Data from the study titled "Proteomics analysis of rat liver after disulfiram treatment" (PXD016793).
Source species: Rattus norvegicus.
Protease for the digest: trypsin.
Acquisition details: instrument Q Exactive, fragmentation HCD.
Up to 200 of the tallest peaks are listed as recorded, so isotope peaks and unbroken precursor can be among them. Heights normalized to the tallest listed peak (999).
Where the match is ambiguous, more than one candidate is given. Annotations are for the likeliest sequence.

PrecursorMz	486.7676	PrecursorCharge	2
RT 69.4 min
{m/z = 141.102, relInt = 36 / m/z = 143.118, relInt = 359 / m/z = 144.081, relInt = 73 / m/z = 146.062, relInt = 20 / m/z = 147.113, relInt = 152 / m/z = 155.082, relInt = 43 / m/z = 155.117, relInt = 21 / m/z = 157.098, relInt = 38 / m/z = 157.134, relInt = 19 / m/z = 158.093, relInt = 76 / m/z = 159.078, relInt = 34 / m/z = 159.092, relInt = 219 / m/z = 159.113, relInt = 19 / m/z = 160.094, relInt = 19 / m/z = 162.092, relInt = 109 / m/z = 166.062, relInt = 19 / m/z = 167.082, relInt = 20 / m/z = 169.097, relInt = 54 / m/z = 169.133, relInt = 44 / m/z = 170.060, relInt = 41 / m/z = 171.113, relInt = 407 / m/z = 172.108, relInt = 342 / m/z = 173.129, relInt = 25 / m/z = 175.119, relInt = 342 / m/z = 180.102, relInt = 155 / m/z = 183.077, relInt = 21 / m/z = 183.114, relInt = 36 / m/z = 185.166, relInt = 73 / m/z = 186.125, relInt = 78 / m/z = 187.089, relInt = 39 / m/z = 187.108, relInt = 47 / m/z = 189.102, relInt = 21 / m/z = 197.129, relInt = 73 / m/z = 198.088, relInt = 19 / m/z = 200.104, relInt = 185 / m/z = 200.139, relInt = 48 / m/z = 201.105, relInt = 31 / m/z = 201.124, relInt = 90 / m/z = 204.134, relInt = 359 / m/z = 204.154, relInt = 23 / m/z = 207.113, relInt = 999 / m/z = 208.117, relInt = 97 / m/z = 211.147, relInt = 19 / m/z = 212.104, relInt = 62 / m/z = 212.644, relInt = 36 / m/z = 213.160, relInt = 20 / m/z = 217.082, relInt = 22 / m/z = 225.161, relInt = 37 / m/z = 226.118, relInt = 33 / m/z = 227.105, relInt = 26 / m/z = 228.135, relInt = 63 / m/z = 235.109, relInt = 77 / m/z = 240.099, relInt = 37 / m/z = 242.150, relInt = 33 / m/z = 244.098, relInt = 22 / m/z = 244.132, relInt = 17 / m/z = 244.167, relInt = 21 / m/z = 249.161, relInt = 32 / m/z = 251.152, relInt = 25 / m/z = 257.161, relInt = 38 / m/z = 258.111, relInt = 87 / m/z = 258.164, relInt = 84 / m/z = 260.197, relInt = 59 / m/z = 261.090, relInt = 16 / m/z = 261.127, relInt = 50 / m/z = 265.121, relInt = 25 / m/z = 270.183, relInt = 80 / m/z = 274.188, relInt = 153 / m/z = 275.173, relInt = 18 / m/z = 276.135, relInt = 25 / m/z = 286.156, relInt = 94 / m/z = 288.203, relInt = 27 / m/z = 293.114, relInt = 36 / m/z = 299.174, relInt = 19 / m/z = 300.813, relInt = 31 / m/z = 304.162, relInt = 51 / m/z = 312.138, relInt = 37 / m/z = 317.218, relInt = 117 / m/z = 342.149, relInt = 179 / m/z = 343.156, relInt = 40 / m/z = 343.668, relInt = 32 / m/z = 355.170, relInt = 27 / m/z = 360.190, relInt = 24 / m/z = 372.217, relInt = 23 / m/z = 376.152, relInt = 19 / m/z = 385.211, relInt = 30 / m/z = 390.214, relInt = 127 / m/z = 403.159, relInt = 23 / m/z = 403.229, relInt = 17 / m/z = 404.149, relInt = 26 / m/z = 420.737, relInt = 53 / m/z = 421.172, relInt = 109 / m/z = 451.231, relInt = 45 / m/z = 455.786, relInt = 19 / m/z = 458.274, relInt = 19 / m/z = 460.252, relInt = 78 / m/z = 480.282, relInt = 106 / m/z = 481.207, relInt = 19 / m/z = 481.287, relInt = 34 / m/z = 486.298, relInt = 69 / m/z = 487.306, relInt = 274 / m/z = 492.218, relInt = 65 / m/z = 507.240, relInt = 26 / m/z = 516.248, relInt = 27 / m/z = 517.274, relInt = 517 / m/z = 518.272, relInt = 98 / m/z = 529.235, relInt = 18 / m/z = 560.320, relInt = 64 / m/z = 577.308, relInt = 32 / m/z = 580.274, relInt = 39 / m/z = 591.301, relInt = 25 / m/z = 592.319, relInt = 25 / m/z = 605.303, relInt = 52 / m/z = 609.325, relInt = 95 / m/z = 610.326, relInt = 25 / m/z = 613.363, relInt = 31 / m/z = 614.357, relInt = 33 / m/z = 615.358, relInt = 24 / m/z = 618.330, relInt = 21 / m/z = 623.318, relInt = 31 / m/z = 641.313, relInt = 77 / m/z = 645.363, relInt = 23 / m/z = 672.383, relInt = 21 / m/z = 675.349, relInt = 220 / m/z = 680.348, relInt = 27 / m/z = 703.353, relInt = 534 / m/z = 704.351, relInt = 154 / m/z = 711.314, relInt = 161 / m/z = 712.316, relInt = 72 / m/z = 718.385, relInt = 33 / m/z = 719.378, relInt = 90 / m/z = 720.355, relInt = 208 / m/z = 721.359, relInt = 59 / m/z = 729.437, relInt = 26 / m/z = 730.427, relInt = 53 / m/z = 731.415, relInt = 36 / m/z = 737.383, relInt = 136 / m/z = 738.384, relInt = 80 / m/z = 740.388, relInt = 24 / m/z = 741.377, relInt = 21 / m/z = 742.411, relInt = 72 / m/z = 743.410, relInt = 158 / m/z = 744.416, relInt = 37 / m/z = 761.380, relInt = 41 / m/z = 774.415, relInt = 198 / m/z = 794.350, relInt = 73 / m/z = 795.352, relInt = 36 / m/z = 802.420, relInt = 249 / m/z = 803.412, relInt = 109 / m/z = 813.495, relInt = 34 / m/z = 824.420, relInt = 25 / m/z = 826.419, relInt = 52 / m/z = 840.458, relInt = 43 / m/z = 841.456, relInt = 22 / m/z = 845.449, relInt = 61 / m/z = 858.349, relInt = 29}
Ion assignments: 175.119 = y1+ | 274.188 = y2+ | 403.229 = y3+ | 460.252 = y4+ | 517.274 = y5+ | 703.353 = y6+ | 802.420 = y7+ | 171.113 = b2+ | 270.183 = b3+ | 158.093 = y1-NH3+ | 257.161 = y2-NH3+ | 343.668 = y6-NH3++ | 143.118 = a2+ | 159.092 = imm W | 160.094 = imm W iso1 | 518.272 = y5+ iso1 | 704.351 = y6+ iso1
Suggested sequence: AVVWGGEVR
Posterior probability: 0.99
Could also be: none
PTMs: none
Theoretical neutral mass: 971.5189 Da
Precursor error: +1.8 ppm
Share of listed intensity explained: 27%
Source protein: Acyl-CoA thioesterase 4 (Acot4, D3ZIQ1)
Residues: 451-459
Residues whose order the peaks leave open: A1-V2
Probable co-eluting peptide: SFQEYLGK/2 at m/z 486.24, with 147.113 = y1+ | 204.134 = y2+ | 235.109 = b2+ | 317.218 = y3+ | 480.282 = y4+ | 609.325 = y5+ | 737.383 = y6+